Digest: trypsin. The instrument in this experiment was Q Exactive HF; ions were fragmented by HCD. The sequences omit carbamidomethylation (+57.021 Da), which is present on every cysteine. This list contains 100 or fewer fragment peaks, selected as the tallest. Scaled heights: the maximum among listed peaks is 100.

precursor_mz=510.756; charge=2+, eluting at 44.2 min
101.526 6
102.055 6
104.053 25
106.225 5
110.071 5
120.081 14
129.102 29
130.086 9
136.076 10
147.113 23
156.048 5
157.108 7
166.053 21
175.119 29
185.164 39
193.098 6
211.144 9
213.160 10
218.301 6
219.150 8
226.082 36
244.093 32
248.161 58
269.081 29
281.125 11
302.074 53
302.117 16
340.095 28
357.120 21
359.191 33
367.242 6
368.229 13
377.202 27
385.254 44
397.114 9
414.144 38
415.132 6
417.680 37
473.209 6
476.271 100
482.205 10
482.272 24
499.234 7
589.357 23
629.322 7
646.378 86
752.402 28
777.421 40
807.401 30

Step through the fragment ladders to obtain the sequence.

Neutral precursor mass: 1019.497 Da, from m/z 510.756 at charge 2+.

The y-ion series, read from the C-terminus, with a start of 19.018 (water plus a proton):
y1 147.113: +128.095 = K
y2 248.161: +101.048 = T
y3 377.202: +129.041 = E
y4 476.271: +99.069 = V
y5 589.357: +113.086 = L/I
y6 646.378: +57.021 = G
y7 777.421: +131.043 = M
Delta mass, final y ion to intact peptide (MH+): 243.08 = possibly D + Q, or E + N, or G + W (order not shown)

Reading, N- to C-terminus: (243.08 Da)MGLVETK (unresolved stretches are given as masses). Leu and Ile weigh the same, so both are written L.

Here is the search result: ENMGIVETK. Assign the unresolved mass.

- EN: calculated 243.086, observed 243.08
Its calculated mass is 1019.496 Da, and the precursor gives 1019.497.

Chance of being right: 99%
Matched peaks: y1 = 147.113, y2 = 248.161, y3 = 377.202, y4 = 476.271, y5 = 589.357, y6 = 646.378, y7 = 777.421, b2 = 244.093, y1-H2O = 129.102, y1-NH3 = 130.086, y3-H2O = 359.191, b2-H2O = 226.082, b3-H2O = 357.120, b4-H2O = 414.144, b4-NH3 = 415.132, a1 = 102.055, int. IV-CO = 185.164, int. IV = 213.160, imm M = 104.053